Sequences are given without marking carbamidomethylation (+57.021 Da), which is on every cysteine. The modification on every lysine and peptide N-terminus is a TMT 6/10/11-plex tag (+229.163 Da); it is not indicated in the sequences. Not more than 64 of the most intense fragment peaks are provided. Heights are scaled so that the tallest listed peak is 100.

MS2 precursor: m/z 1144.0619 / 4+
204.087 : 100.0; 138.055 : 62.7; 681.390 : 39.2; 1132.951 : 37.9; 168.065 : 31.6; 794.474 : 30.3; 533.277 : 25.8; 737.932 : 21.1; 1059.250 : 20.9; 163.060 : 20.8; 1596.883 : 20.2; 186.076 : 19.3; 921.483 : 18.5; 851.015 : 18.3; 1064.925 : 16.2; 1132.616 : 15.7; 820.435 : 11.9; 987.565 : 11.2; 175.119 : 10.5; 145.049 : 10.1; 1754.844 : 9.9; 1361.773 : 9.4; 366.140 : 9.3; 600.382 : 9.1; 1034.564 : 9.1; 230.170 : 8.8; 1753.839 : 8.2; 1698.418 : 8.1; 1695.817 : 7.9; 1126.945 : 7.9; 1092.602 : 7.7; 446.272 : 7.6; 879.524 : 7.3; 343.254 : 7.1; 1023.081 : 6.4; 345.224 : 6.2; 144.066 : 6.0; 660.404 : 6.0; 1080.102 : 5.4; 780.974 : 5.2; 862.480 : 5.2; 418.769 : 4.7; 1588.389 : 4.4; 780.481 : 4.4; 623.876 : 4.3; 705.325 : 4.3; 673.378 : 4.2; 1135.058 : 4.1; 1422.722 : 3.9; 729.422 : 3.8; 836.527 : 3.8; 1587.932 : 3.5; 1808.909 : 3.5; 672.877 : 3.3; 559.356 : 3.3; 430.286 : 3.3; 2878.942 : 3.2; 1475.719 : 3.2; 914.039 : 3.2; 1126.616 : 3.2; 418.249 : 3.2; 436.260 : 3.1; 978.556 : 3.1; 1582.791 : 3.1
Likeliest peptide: LSLHRPALEDLLLGSEAN[Glycan:HexNAc2Hex6]LTCTLTGLR as its M+2 isotope, 90%
Molecular formula: C188[13C]4H325N40[15N]O83S; Intensity explained: 77%; Bond coverage: 19 of 26; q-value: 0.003; Observed mass: 4572.218 Da (M+2 peak); Order not fixed by the main ion series: L3-R5, P6-E9, S15-E16, G25-L26
Explained peaks: 138.055: HexNAc fragment | 144.066: HexNAc fragment | 168.065: HexNAc-2H2O | 175.119: y1 | 186.076: HexNAc-H2O | 204.087: HexNAc | 230.170: whole tag | 343.254: b1 | 345.224: y3 | 366.140: HexHexNAc | 418.769: b5 2+ | 430.286: b2 | 446.272: y4 | 559.356: y5 | 623.876: b9 2+ | 660.404: y6 | 672.877: b10-NH3 2+ | 673.378: b10-NH3 2+ M+1 | 681.390: b10 2+ | 729.422: b11-NH3 2+ | 737.932: b11 2+ | 794.474: b12 2+ | 820.435: y7 | 836.527: b5 | 851.015: b13 2+ | 879.524: b14 2+ | 914.039: b15-H2O 2+ | 921.483: y8 | 978.556: b16-H2O 2+ | 987.565: b16 2+ | 1023.081: b17 2+ | 1034.564: y9 | 1064.925: Y0 3+ | 1080.102: b18 2+ | 1132.616: Y1 3+ | 1132.951: Y1 3+ M+1 | 1361.773: b10 | 1475.719: y14-NH3 | 1587.932: b12 | 1596.883: Y0 2+ | 1698.418: Y1 2+

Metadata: The sample was obtained from Homo sapiens. Experimental condition: material: lung tissue; clinical group: never-smoker lung adenocarcinoma without EGFR or ALK alteration; extract: tryptic peptides, high-pH reversed-phase fraction, global proteome; fraction: 10. Proteolysis was carried out with trypsin. The peptide ions were fragmented by HCD; the mass spectrometer was Q Exactive.